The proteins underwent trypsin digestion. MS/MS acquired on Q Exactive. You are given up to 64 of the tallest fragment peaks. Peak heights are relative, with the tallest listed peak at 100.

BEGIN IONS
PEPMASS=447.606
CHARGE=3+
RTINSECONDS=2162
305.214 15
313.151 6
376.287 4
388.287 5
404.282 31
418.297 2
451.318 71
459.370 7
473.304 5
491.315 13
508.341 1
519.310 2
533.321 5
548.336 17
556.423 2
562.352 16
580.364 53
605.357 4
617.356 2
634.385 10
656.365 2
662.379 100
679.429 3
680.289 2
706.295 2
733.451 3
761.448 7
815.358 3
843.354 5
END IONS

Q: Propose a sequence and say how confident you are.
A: (tmtpro)-VSGNVEK(tmtpro) (almost certain, 99%)

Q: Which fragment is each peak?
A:
| m/z | ion |
|---|---|
| 451.318 | y1 |
| 580.364 | y2 |
| 679.429 | y3 |
| 404.282 | b1 |
| 491.315 | b2 |
| 548.336 | b3 |
| 662.379 | b4 |
| 761.448 | b5 |
| 562.352 | y2-18 |
| 473.304 | b2-18 |
| 376.287 | a1 |
| 634.385 | a4 |
| 733.451 | a5 |
| 305.214 | tag ion |